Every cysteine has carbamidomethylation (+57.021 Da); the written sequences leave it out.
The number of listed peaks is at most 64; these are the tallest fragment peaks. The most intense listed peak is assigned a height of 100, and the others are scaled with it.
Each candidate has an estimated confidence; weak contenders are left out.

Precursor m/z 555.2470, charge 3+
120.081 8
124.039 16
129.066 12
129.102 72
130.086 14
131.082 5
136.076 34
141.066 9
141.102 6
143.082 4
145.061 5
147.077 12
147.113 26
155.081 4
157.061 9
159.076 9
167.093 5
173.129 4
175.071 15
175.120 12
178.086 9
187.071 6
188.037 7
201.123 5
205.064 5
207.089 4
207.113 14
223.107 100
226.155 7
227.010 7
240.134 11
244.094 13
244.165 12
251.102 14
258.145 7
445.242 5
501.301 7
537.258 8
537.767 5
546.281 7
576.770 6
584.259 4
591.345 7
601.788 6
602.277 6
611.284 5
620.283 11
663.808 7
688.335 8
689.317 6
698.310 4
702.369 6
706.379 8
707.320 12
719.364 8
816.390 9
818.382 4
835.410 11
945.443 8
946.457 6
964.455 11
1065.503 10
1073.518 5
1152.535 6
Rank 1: SYSSSSTEEDTSKQK
Assignment confidence: firm, 99%
Formula: C66H106N18O32 | Calculated monoisotopic mass: 1662.7221 Da | Bonds covered: 10 of 14 | Protein: Protein SREK1IP1 (SREK1IP1, Q8N9Q2) | Stretches of unproven order: S1-Y2, T11-Q14
Identified fragments: 147.113 -> y1, 591.345 -> y5, 706.379 -> y6, 835.410 -> y7, 964.455 -> y8, 1065.503 -> y9, 1152.535 -> y10, 576.770 -> y10^2, 620.283 -> y11^2, 663.808 -> y12^2, 707.320 -> y13^2, 251.102 -> b2, 129.102 -> y1-H2O, 130.086 -> y1-NH3, 258.145 -> y2-NH3, 818.382 -> y7-NH3, 946.457 -> y8-H2O, 611.284 -> y11-H2O^2, 698.310 -> y13-H2O^2, 223.107 -> a2, 147.077 -> int. SS-CO, 157.061 -> int. SS-H2O, 175.071 -> int. SS, 445.242 -> int. TSKQ, 136.076 -> imm. Y

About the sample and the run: Species of origin: Homo sapiens. The digesting enzyme was trypsin. Fragmentation was carried out by HCD, with Orbitrap Exploris 480 as the instrument.